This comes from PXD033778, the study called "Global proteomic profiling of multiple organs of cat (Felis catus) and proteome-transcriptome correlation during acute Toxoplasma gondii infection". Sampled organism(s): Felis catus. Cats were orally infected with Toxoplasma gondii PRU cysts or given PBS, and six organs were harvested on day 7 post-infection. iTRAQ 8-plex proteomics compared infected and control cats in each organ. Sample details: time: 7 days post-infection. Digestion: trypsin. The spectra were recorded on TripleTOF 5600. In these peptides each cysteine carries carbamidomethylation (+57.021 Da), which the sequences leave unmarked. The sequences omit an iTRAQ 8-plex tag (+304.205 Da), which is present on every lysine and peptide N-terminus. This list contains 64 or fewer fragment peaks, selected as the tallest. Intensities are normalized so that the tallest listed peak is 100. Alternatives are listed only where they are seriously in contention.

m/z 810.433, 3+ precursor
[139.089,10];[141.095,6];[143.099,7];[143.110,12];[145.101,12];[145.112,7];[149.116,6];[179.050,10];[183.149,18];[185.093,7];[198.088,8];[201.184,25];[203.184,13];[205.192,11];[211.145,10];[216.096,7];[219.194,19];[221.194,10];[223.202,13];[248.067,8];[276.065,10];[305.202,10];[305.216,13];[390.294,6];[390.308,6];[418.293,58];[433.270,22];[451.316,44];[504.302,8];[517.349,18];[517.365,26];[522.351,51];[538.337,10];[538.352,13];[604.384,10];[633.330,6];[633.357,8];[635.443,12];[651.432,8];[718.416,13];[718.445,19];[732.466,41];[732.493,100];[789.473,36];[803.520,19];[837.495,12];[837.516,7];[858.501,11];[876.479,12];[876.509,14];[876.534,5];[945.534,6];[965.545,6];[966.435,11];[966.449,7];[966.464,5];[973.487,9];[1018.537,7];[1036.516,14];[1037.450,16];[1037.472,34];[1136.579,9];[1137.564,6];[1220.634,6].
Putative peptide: QAEM(+15.99)EGAVQSIQGELSK - high, 99%
Modifications: oxidation on M4; Formula: C88[13C]14H173N27[15N]2O36S; Monoisotopic mass: 2428.2729 Da; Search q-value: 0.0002; Taxon: Felis catus; Order taken from the database: M4-G6, V8-I11, G13-E14
Peak identities:
  451.316 y1
  1037.472 b7
  433.270 b1
  538.352 y2
  837.495 y5
  973.487 b7-CH4SO
  651.432 y3
  504.302 b2
  633.357 b3
  966.449 b6
  965.545 y6